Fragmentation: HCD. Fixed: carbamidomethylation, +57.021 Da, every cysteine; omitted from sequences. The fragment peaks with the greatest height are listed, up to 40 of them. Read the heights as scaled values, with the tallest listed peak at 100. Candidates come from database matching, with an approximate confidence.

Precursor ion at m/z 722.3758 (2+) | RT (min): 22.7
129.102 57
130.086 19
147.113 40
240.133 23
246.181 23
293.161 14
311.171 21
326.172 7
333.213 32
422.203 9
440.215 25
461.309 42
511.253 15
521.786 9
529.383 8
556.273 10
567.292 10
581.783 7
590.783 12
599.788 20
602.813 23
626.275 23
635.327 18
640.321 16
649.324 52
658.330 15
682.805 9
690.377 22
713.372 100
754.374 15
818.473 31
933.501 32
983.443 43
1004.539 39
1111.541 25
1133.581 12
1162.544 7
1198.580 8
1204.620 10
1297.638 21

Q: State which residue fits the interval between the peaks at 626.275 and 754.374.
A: Spacing 128.099 -> lysine (K), residue mass 128.095.

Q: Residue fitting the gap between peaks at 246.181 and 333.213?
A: Observed difference: 87.032. Matching residue: serine (S). Residue mass: 87.032.

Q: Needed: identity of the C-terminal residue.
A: Lysine [K].

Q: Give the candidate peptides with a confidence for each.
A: {"[Gln->pyro-Glu]-QKAEADKNDKSVK": "confident, 99%"}

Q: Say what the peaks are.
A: precursor-18(2+) 713.372; y1-18 129.102; b12(2+) 649.324; b9 983.443; y4 461.309; y1 147.113; y9 1004.539; y8 933.501; y3 333.213; y7 818.473; b4 440.215; b10 1111.541; b2 240.133; y11(2+) 602.813; b6 626.275; y2 246.181; y6 690.377; b3 311.171; b12 1297.638; b11(2+) 599.788; y1-17 130.086; b12-18(2+) 640.321; b5 511.253; b7 754.374; b3-18 293.161; y10 1133.581; b11-18(2+) 590.783; y11 1204.620; b10(2+) 556.273; y10(2+) 567.292; b4-18 422.203; b11 1198.580

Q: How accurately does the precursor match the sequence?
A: With a calculated m/z of 722.3755, the error comes to +0.4 ppm.